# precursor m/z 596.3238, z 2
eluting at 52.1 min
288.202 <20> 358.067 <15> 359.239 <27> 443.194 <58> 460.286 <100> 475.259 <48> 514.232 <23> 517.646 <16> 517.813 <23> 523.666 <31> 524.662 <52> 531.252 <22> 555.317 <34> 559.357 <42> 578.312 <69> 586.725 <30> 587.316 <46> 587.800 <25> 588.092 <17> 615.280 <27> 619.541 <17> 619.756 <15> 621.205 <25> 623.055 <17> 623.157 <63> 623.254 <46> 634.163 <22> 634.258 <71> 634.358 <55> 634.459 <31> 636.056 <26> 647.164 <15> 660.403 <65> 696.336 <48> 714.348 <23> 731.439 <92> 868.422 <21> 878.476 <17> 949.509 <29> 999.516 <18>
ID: EIAM[+15.9949]ATVTALR
Estimated confidence: confident, 99%
Calculated mass: 1190.6329 Da
Error: +0.1 ppm
Matched intensity: 44%
Cleavages seen: 8 of 10
Observed mass: 1190.633 Da
Residues whose order the peaks leave open: E1-I2, L10-R11
Peaks accounted for: {"y_2": 288.202, "y_3": 359.239, "b_4-18": 443.194, "y_4": 460.286, "y_9^2": 475.259, "b_5-18": 514.232, "y_5": 559.357, "p-18^2": 587.316, "b_6-18": 615.280, "y_6": 660.403, "b_7-18": 714.348, "y_7": 731.439, "y_8": 878.476, "y_9": 949.509, "b_10-18": 999.516}

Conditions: organism=Homo sapiens. Conditions of this sample: material: tumor tissue; clinical group: clear cell renal cell carcinoma; extract: HLA class I peptides (W6/32 immunoprecipitation). Enzyme field: none; sample not digested. Fragmentation: CID; instrument: LTQ Orbitrap.